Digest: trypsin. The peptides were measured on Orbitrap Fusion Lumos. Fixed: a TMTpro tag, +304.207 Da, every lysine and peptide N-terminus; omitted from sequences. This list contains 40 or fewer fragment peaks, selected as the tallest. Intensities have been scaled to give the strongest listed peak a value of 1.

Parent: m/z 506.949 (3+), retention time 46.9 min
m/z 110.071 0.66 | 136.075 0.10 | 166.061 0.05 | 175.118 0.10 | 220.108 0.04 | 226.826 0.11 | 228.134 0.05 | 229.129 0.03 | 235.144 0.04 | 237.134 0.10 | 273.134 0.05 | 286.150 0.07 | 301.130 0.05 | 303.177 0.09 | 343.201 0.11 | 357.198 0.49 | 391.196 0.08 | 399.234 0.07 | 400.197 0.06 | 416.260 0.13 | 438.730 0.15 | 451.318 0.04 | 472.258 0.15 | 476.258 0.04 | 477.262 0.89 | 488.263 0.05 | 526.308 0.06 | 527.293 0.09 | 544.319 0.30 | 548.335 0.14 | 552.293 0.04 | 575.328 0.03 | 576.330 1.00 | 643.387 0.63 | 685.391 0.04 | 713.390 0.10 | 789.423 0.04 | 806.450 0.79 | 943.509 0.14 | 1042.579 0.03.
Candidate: GDVHYVQIGAR
ID confidence: confident, 99%
Modifications: only the fixed ones
Molecular formula: C61[13C]7H108N18[15N]2O19
Calculated mass: 1517.8275 Da
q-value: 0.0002
Neutral mass: 1517.825 Da
What each peak is: 175.118 [y1], 303.177 [y3], 416.260 [y4], 544.319 [y5], 643.387 [y6], 806.450 [y7], 943.509 [y8], 472.258 [y8++], 1042.579 [y9], 477.262 [b2], 576.330 [b3], 713.390 [b4], 357.198 [b4++], 438.730 [b5++], 488.263 [b6++], 552.293 [b7++], 229.129 [y2-NH3], 286.150 [y3-NH3], 399.234 [y4-NH3], 527.293 [y5-NH3], 789.423 [y7-NH3], 548.335 [a3], 685.391 [a4], 228.134 [int VQ], 237.134 [int VH], 273.134 [int HY-CO], 301.130 [int HY], 391.196 [int YVQ], 400.197 [int VHY], 110.071 [Imm-H], 136.075 [Imm-Y]